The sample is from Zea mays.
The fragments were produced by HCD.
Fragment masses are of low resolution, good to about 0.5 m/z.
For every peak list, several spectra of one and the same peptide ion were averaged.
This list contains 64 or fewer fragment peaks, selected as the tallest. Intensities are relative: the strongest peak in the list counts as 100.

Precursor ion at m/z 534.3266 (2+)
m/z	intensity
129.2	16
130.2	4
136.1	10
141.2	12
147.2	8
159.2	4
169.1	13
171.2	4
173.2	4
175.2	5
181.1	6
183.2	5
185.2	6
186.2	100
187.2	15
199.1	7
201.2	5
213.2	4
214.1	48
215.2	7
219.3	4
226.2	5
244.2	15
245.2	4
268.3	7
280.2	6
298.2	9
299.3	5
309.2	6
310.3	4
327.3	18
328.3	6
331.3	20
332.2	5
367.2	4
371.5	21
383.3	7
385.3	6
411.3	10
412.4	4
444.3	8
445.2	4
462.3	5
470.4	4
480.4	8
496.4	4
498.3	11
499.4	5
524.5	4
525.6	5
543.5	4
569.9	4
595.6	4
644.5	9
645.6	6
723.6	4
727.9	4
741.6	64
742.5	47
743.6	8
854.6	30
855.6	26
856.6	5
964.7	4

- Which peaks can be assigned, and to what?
  147.2 is y1 +K, 244.2 is y2 +P, 331.3 is y3 +S, 444.3 is y4 +I, 543.5 is y5 +V, 644.5 is y6 +T, 741.6 is y7 +P, 371.5 is y7++, 854.6 is y8 +L, 214.1 is b2 +NV, 327.3 is b3 +L, 129.2 is y1-H2O, 226.2 is y2-H2O, 309.2 is b3-H2O, 186.2 is a2

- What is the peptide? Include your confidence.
  NVLPTVISPK
Confidence in the match: high
Alternative assignments: n/a